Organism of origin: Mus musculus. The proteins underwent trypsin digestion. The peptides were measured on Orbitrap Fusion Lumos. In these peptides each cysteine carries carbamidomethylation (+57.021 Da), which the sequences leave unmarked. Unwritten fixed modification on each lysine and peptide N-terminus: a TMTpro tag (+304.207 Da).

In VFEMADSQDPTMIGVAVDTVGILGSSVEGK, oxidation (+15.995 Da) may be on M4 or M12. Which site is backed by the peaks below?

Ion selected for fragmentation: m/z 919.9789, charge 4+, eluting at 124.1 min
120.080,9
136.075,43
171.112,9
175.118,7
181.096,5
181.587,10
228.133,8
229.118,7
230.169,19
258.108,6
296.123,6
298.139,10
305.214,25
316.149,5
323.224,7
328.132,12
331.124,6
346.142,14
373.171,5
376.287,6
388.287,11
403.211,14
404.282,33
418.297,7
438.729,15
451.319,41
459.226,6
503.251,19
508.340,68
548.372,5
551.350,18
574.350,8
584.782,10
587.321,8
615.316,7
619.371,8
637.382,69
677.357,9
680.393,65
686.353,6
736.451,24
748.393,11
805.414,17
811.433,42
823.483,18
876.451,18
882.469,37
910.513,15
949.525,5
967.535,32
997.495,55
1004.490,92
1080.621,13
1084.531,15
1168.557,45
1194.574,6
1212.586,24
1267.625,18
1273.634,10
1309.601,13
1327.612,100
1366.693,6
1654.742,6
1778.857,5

The modification sits at M12, so the peptide is VFEMADSQDPTM[+15.9949]IGVAVDTVGILGSSVEGK. On the basis of b4 at 811.433, b6 at 997.495 and b9 at 1327.612, the site that fits is M12, not M4.

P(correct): 0.99
Identified fragments:
ion	m/z
b9	1327.612
y3	637.382
y2	508.340
b3	680.393
b6	997.495
b4	811.433
y1	451.319
b5	882.469
b1	404.282
y7	967.535
cleaved tag	305.214
b8	1212.586
y4	736.451
b2	551.350
y5	823.483
y6	910.513
b7	1084.531
int. PTM[+15.9949]	346.142
b9-H2O	1309.601
y8	1080.621
int. PTM[+15.9949]-H2O	328.132
int. VDT-H2O	298.139
int. IG	171.112
imm. F	120.080
int. GVA	228.133
y3-H2O	619.371
int. PTM[+15.9949]IGV	615.316
int. VE	229.118
b8-H2O	1194.574
int. DSQ	331.124
int. PTM[+15.9949]I	459.226
a1	376.287
b12-H2O	1654.742
b14-CH4SO	1778.857
int. DTVG	373.171
y7-H2O	949.525
int. VDT	316.149